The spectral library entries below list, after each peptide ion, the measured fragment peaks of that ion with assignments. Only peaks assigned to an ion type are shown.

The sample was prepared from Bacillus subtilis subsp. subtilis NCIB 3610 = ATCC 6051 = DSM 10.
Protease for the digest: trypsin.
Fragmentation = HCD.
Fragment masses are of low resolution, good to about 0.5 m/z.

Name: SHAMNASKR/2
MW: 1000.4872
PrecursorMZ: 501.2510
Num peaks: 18
207.08 3 b2-H2O
225.04 100 b2
268.01 2 a3
278.06 4 b3-H2O
296.07 34 b3
372.21 2 y3-H2O
390.21 6 y3
427.15 6 b4
457.83 33 y8^2+
461.26 4 y4
541.17 2 b5
575.18 16 y5
612.22 2 b6
706.27 38 y6
707.30 7 y6 isotope
760.30 8 y7-NH3
777.24 100 y7
778.27 38 y7 isotope
Estimated probability: 99%

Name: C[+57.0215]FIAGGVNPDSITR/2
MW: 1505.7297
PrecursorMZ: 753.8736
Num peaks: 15
280.09 100 a2
308.15 83 b2
393.12 11 a3
421.20 36 b3
476.26 32 y4
574.27 13 y5-NH3
688.32 21 y6
745.32 61 prec-H2O^2+
802.31 20 y7 or b8-NH3
958.50 15 y9
1015.43 48 y10
1016.48 18 y10 isotope
1086.47 55 y11
1087.49 26 y11 isotope
1199.60 27 y12
Estimated probability: 99%

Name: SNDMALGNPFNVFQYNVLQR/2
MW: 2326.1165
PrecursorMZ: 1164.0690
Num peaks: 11
303.14 36 y2
317.15 61 b3
416.27 51 y3
515.20 34 y4
519.09 37 b5
629.21 51 y5
630.18 28 y5 isotope
792.35 45 y6
920.43 37 y7
1067.47 100 y8
1166.60 41 y9
Estimated probability: 99%